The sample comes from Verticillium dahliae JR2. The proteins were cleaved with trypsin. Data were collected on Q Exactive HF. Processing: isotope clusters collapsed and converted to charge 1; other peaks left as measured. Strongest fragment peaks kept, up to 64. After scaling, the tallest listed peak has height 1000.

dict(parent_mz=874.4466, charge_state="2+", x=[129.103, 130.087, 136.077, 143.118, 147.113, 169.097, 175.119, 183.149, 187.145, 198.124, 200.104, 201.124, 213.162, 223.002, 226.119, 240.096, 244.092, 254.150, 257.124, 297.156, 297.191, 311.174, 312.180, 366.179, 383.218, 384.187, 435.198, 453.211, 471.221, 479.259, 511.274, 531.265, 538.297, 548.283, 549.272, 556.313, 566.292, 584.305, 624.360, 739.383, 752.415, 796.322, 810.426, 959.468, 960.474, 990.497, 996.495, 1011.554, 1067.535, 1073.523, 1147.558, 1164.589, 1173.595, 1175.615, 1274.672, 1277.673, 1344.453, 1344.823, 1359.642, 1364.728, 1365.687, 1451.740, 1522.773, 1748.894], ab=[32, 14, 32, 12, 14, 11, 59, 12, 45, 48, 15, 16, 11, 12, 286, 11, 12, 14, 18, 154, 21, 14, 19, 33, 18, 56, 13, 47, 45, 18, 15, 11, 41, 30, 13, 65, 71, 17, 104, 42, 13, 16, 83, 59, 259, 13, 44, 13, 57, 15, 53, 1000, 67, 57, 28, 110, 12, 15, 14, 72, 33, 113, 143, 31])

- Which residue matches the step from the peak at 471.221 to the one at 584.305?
  The observed gap, 113.084, agrees with the residue mass of leucine or isoleucine (L/I), 113.084.

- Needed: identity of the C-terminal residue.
  R, that is, arginine.

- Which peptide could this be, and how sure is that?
  #1 PQASSLPAWADLQAHR 99%

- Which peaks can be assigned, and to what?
  169.097: internal PA
175.119: y1
198.124: a2
200.104: internal QA
201.124: internal SL
226.119: b2
297.156: b3
312.180: y2
366.179: b4-H2O
383.218: y3
384.187: b4
453.211: b5-H2O
471.221: b5
511.274: y4
556.313: a6
566.292: b6-H2O
584.305: b6
624.360: y5
739.383: y6
810.426: y7
996.495: y8
1067.535: y9
1147.558: y10-NH3
1164.589: y10
1277.673: y11
1364.728: y12
1365.687: b13
1451.740: y13
1522.773: y14

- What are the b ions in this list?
  b2, b3, b4, b5, b6 and b13.

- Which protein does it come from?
  Glucose-6-phosphate isomerase (VDGE_00775, A0A444RQC7), residues 48 to 63; it is shared, with other genes numbering 1.

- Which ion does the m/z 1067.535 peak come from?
  m/z 1067.535 = y9; the last 9 residues (AWADLQAHR), charge 1+.